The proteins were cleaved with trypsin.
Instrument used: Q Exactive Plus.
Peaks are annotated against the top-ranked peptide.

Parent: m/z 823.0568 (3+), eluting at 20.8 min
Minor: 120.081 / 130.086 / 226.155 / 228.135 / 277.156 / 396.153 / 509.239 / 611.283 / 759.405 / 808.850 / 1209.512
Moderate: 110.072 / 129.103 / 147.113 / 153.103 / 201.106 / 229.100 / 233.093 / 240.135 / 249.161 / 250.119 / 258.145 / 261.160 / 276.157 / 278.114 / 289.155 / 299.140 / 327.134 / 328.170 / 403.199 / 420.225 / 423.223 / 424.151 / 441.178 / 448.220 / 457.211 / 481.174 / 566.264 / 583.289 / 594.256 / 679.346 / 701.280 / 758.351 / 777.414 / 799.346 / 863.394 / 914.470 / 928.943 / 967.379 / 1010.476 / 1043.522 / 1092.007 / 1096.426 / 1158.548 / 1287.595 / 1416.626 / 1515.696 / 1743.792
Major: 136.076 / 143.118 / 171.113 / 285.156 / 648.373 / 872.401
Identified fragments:
147.113 → y1
276.157 → y2
423.223 → y3
648.373 → y5
777.414 → y6
914.470 → y7
1043.522 → y8
1158.548 → y9
1287.595 → y10
1416.626 → y11
1515.696 → y12
758.351 → y12^2+
1743.792 → y14
872.401 → y14^2+
928.943 → y15^2+
1010.476 → y16^2+
1092.007 → y17^2+
171.113 → b2
285.156 → b3
448.220 → b4
611.283 → b5
129.103 → y1-H2O
130.086 → y1-NH3
258.145 → y2-H2O
759.405 → y6-H2O
863.394 → y14-H2O^2+
153.103 → b2-H2O
594.256 → b5-NH3
143.118 → a2
420.225 → a4
583.289 → a5
201.106 → PM-CO internal
226.155 → PK internal
228.135 → LN internal
229.100 → PM internal
249.161 → YL-CO internal
250.119 → NY-CO internal
277.156 → YL internal
278.114 → NY internal
299.140 → YY-CO internal
327.134 → YY internal
328.170 → PMV internal
396.153 → EHE internal
441.178 → NYY internal
457.211 → PMVE internal
701.280 → PMVEED internal
110.072 → H immonium
120.081 → F immonium
136.076 → Y immonium
Best hit: GLNYYLPMVEEDEHEPKFEK [0.99]
Calculated monoisotopic mass: 2466.1413 Da; Precursor mass error: +2.9 ppm; Share of listed intensity explained: 87%; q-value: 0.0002; Measured neutral mass: 2466.149 Da; Residues whose order the peaks leave open: G1-L2, P7-M8, P16-K17